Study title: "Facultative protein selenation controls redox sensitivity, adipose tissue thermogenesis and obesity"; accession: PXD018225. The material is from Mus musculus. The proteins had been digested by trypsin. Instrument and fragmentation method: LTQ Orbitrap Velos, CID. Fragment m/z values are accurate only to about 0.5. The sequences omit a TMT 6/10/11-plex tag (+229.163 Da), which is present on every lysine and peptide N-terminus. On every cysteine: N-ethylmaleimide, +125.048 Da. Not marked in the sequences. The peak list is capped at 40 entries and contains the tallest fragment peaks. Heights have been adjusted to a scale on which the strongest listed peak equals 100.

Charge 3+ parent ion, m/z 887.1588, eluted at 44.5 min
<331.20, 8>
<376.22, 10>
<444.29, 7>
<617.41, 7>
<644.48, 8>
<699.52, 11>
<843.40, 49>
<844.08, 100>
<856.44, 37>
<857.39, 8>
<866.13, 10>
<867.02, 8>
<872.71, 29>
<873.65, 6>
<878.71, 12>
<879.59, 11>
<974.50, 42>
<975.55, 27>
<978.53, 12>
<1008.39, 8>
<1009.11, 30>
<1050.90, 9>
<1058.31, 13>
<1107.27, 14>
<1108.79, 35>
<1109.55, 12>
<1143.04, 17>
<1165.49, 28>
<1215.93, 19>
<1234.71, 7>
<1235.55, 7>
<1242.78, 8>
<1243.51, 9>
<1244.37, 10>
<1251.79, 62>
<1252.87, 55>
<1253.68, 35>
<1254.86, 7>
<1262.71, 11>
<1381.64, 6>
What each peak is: 376.22 = y1 +K, 617.41 = y4 +GLA, 1262.71 = y10, 843.40 = y14++, 1008.39 = y17++ +SQD, 1058.31 = y18++ +V, 1108.79 = y19++ +T, 331.20 = b1 +T, 444.29 = b2 +I, 644.48 = b4 +TV, 974.50 = b7 +SQD, 699.52 = b11++, 1050.90 = b18++, 1107.27 = b19++ +L, 1143.04 = b20++ +A, 1165.49 = y9 or y20++, 975.55 = b7 13C
Suggested sequence: TITVSQDE[-18.0106]GVRPSTTMQGLAK
Match confidence: 0.65
Lower-ranked matches: TITVSQDEGVRPST[-18.0106]TMQGLAK - 0.05; TITVSQDEGVRPSTT[-18.0106]MQGLAK - 0.05; TITVSQDEGVRPS[-18.0106]TTMQGLAK - 0.05
Same sequence; the site is what is uncertain.
Neutral mass: 2658.455 Da